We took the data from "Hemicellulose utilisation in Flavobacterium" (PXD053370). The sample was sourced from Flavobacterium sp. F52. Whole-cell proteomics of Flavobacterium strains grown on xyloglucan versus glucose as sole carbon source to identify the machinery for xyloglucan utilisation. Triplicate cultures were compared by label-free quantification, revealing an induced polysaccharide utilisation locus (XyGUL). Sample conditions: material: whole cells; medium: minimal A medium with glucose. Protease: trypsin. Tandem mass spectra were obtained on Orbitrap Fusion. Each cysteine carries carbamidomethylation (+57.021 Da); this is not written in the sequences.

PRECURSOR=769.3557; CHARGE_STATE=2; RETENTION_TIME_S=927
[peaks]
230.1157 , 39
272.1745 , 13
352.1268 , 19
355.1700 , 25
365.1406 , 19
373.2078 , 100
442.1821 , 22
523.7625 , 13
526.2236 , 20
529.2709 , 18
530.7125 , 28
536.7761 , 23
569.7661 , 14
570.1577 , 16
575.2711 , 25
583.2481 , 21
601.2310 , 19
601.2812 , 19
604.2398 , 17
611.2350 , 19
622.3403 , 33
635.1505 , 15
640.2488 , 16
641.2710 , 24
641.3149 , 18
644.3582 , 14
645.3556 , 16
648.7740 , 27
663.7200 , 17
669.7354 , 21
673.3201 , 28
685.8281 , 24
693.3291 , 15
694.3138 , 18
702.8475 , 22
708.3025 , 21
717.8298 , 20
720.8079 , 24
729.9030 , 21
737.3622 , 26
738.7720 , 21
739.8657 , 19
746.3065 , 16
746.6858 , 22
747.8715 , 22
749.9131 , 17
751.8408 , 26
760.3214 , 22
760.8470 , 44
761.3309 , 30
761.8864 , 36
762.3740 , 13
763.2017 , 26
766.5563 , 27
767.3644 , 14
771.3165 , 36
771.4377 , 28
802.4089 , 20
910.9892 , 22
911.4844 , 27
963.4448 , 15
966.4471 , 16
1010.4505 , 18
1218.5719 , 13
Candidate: GTRVDGVYDSDPEK
Probability: 0.60
Measured neutral mass: 1536.697 Da
Ions assigned:
373.2078 y3
575.2711 y5
529.2709 b5
963.4448 b9
583.2481 b11++
760.8470 p-NH3++